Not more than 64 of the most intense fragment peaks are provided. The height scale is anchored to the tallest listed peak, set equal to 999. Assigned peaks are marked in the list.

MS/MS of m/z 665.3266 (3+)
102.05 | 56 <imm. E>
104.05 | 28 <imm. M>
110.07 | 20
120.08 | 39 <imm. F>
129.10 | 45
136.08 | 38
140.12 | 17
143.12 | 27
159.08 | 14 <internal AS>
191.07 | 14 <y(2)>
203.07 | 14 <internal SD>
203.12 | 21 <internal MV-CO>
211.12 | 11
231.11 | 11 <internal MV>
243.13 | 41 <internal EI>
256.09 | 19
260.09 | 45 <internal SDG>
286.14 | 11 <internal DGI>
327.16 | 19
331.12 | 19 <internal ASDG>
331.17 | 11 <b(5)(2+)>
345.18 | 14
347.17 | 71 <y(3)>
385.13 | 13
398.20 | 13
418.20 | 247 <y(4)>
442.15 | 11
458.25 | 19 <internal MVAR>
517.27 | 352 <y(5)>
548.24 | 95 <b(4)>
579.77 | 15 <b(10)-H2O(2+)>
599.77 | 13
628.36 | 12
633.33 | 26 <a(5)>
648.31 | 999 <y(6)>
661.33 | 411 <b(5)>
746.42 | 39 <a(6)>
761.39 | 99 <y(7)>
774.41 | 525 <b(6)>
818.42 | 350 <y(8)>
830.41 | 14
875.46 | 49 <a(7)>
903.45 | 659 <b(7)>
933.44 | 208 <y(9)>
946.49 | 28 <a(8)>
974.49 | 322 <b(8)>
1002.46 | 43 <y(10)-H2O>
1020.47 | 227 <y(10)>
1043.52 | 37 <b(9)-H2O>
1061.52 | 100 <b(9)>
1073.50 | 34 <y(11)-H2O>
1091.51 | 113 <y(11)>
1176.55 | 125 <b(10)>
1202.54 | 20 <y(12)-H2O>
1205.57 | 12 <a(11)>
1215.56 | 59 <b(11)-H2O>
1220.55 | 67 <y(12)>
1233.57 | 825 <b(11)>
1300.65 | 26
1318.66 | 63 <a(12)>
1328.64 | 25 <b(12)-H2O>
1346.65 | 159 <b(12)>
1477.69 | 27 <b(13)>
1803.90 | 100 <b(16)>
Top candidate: RFDEILEASDGIMVARGD
Est. probability: 99%
Could also be: none close
Modifications: none | Elemental formula: C84H136N24O30S | Calculated mass: 1992.9575 Da | Precursor error: +0.2 ppm | Intensity explained: 96% | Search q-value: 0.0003

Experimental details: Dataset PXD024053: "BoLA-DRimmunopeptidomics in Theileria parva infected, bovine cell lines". The sample material stems from Bos taurus. Protease digestion: not performed.